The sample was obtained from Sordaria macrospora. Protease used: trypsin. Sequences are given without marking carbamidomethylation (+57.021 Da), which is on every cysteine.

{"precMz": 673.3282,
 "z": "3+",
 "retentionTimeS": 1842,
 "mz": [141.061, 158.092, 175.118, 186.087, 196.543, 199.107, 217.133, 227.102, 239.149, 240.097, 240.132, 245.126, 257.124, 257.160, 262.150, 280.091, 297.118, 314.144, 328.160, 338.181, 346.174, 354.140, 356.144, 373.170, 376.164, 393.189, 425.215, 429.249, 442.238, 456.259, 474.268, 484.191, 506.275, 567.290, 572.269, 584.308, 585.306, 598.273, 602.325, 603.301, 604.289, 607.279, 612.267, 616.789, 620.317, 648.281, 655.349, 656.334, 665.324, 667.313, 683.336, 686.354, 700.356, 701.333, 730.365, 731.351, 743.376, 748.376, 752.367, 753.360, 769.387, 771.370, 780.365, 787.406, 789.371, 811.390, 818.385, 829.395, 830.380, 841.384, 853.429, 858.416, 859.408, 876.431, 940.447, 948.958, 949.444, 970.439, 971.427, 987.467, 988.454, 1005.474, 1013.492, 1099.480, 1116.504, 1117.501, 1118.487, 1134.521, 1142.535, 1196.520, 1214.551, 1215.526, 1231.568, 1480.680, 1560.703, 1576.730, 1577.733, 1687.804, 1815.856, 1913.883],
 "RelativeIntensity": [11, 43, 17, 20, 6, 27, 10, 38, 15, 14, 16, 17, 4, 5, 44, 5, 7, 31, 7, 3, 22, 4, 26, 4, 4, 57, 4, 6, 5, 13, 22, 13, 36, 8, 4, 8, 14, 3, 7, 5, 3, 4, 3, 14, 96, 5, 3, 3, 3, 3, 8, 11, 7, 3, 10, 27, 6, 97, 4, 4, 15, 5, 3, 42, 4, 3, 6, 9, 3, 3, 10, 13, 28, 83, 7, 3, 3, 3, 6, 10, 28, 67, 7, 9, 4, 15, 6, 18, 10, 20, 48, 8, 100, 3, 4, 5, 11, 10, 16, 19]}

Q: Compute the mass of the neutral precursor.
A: 2016.963 Da = 3 × (m/z − 1.00728).

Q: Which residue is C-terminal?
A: Arginine, symbol R.

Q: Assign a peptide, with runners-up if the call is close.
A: NAQKPFTPEEQQNLMSR
P(correct): 99%

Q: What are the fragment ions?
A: y1+ 175.12; y2+ 262.15; y3+ 393.19; y4+ 506.28; y5+ 620.32; y6+ 748.38; y7+ 876.43; y8+ 1005.47; y9+ 1134.52; y10+ 1231.57; y13+ 1576.73; b2+ 186.09; b3+ 314.14; b4+ 442.24; b6+ 686.35; b7+ 787.41; b9+ 1013.49; b10+ 1142.54; y2-NH3+ 245.13; y3-NH3+ 376.16; y6-H2O+ 730.37; y6-NH3+ 731.35; y7-H2O+ 858.42; y7-NH3+ 859.41; y8-H2O+ 987.47; y8-NH3+ 988.45; y9-H2O+ 1116.50; y9-NH3+ 1117.50; y10-NH3+ 1214.55; y10-H2O++ 607.28; y13-NH3++ 780.37; y14-NH3+ 1687.80; y15-NH3+ 1815.86; b3-NH3+ 297.12; b4-NH3+ 425.22; b7-H2O+ 769.39; a2+ 158.09; int. TP 199.11; int. PE 227.10; int. QQ 257.12; int. QK 257.16; int. PFT 346.17; int. PEE 356.14; int. KPFT 474.27; int. PFTPE 572.27

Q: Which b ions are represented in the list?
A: b2, b3, b4, b6, b7, b9 and b10.

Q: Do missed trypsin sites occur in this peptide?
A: Missed cleavages: none.

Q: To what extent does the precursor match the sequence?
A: Calculated m/z: 673.3302; error: -2.9 ppm.

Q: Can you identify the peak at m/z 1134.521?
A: It is y9+ at m/z 1134.521: the last 9 residues (EEQQNLMSR), charge 1+.